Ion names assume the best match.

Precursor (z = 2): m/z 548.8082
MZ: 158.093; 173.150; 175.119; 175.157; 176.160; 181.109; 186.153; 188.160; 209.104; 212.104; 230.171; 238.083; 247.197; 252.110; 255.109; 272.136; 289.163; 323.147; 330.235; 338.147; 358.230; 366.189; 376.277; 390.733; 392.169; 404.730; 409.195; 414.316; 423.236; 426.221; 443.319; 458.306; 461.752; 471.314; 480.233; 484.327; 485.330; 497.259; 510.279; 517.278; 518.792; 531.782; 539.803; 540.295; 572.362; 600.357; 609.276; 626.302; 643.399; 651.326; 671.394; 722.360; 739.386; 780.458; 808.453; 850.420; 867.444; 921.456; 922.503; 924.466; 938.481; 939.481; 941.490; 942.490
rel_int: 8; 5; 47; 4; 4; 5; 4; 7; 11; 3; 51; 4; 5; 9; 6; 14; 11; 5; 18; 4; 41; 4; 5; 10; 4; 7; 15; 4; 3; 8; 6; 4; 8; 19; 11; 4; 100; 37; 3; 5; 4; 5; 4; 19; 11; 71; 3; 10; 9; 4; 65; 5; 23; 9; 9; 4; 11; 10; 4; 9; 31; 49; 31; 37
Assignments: y1-NH3 = 158.09, y1 = 175.12, int(AH-CO) = 181.11, int(AH) = 209.10, whole tag = 230.17, int(HN) = 252.11, y2-NH3 = 272.14, y2 = 289.16, int(AHN) = 323.15, a1 = 330.24, int(EAH) = 338.15, b1 = 358.23, b5^2 = 404.73, y3-NH3 = 409.20, y3 = 426.22, a2 = 443.32, b6^2 = 461.75, b2 = 471.31, y4-NH3 = 480.23, y4 = 497.26, p-H2O^2 = 539.80, p-NH3^2 = 540.30, a3 = 572.36, b3 = 600.36, y5-NH3 = 609.28, y5 = 626.30, a4 = 643.40, b4 = 671.39, y6-NH3 = 722.36, y6 = 739.39, a5 = 780.46, b5 = 808.45, b6 = 922.50
Candidate peptides:
- (tmt)-QLEAHNR [very high]
Modified residues: a TMT 6/10/11-plex tag on the N-terminus; Chemical formula: C43[13C]4H78N15[15N]O14; Matched intensity: 60%; Bonds covered: 6 of 6; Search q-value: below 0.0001; Protein: Neurofilament heavy polypeptide (Nefh, P19246); Species: Mus musculus; Measured neutral mass: 1095.602 Da

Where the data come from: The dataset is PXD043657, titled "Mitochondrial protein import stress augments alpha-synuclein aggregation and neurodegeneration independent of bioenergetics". The sample was obtained from Mus musculus. Sample conditions: material: spinal cord, Triton X-100 insoluble fraction; extract: 0.5% Triton X-100 insoluble fraction. The proteins were cleaved with trypsin. Analysis was carried out on Orbitrap Fusion Lumos.